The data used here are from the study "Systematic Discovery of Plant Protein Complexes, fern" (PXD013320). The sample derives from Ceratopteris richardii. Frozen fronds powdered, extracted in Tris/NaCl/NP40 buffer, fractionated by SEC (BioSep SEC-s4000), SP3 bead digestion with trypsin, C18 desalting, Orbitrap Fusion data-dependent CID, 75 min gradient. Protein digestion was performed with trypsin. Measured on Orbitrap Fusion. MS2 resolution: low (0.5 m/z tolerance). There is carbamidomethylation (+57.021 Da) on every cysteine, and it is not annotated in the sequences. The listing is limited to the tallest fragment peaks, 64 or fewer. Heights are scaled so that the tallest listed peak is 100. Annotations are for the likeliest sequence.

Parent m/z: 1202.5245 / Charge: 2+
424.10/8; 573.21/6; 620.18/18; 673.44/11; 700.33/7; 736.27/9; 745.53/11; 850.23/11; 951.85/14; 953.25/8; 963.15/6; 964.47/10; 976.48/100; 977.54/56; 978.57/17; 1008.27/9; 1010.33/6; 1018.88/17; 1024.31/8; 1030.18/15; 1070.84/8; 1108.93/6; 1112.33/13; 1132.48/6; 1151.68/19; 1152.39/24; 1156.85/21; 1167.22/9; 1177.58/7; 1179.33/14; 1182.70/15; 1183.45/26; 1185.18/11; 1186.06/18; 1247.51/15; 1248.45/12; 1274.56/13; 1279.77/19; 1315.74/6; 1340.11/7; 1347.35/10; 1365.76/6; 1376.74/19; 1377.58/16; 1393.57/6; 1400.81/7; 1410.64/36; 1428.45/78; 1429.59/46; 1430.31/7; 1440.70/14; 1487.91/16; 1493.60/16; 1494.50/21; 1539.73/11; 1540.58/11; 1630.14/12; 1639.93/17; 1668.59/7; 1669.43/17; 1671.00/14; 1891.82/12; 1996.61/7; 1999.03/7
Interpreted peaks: y_9 (976.48), b_13 (1428.45), y_9 13C (977.54), b_13 13C (1429.59), b_13-H2O (1410.64), y_13 (1376.74), y_13 13C (1377.58), y_12 (1247.51), y_12 13C (1248.45), y_14 (1539.73), y_14 13C (1540.58), b_7 (736.27), y_15 (1668.59), y_19 (1996.61), b_9-H2O (1010.33), y_11 (1132.48)
Putative peptide: M[Oxidation]LM[Oxidation]DGGVEYEDGVPATETQMAK
Match confidence: 0.90
Modified residues: oxidation on M1 and oxidation on M3
Error: +2.7 ppm
Intensity explained: 42%
Cleavages seen: 7 of 21
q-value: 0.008
Measured neutral mass: 2403.034 Da
Order not shown by the fragments: M1-M3, D4-V7, G12-V13, P14-K22